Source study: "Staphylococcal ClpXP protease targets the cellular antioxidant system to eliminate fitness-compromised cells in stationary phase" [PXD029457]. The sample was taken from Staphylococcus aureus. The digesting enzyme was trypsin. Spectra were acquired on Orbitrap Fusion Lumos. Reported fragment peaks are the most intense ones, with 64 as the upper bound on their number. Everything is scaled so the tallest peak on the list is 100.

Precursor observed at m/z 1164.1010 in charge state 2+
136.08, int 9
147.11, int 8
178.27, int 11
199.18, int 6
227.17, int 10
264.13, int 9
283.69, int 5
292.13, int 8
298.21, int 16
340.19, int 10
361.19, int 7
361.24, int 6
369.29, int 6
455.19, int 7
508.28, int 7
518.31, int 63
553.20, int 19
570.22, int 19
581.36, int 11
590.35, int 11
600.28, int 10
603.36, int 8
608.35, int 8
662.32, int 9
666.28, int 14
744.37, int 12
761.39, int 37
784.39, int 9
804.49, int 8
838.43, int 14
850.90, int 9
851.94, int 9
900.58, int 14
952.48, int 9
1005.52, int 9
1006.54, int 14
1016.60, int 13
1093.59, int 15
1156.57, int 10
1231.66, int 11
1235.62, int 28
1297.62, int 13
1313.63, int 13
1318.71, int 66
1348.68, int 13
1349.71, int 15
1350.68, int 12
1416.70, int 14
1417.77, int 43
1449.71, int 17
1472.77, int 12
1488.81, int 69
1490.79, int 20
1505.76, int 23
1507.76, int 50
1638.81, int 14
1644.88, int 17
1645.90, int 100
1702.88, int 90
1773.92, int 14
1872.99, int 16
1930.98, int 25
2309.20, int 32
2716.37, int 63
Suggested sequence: QYYDIGVAVSTDDGLLVPFVR
P(correct): 0.99
Mods: none
Formula: C107H163N25O33
Theoretical neutral mass: 2326.1845 Da
Matched intensity: 30%
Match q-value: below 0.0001
Species: Staphylococcus aureus
Observed mass: 2326.187 Da
Peak annotations: 136.08 immonium Y; 264.13 a2; 292.13 b2; 455.19 b3; 518.31 y4; 553.20 b4-NH3; 570.22 b4; 666.28 b5-NH3; 900.58 y8; 1231.66 y11; 1318.71 y12; 1417.77 y13; 1488.81 y14; 1644.88 y16; 1872.99 y18